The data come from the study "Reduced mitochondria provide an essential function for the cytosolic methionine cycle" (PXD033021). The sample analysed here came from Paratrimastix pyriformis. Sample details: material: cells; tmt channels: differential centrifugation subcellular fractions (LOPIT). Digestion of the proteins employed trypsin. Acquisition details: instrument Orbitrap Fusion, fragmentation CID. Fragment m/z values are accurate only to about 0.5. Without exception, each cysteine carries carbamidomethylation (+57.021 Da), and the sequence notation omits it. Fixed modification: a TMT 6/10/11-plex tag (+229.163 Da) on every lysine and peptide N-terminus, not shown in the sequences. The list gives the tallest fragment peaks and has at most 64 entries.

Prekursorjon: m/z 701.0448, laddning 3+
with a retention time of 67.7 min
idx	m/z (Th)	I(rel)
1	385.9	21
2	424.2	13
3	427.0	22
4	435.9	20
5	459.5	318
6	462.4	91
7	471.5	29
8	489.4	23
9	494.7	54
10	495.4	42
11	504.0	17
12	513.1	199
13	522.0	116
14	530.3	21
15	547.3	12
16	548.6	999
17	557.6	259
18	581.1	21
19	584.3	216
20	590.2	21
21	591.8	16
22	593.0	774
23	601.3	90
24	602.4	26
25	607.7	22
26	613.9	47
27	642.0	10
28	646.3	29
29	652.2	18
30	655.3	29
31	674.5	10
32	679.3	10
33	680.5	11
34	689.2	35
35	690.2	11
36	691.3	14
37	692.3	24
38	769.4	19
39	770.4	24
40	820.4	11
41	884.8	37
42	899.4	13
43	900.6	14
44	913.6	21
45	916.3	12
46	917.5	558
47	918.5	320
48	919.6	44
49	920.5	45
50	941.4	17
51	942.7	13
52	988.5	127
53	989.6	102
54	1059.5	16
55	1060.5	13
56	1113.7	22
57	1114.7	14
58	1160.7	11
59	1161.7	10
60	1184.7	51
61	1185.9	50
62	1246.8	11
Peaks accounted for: 917.5: y6, 988.5: y7, 494.7: y7(2+), 581.1: y9(2+), 530.3: b4, 601.3: b5, 471.5: b9(2+), 522.0: b10(2+), 1113.7: b11, 557.6: b11(2+), 1184.7: b12, 593.0: b12(2+), 884.8: b15(2+), 920.5: b16(2+), 462.4: b9-18(2+), 513.1: b10-18(2+), 548.6: b11-18(2+), 459.5: y6(2+) or b3, 602.4: b5 iso1, 918.5: y6 iso1, 989.6: y7 iso1, 1114.7: b11 iso1
Proposed sequence: ATGAAPATATAAPEKADE (prob. 0.99)
Precursor mass error: +1.0 ppm | Share of listed intensity explained: 81% | Backbone bonds with an ion: 8 of 17 | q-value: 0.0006 | Order not fixed by the main ion series: A1-A4, P6-A9, P13-K15, D17-E18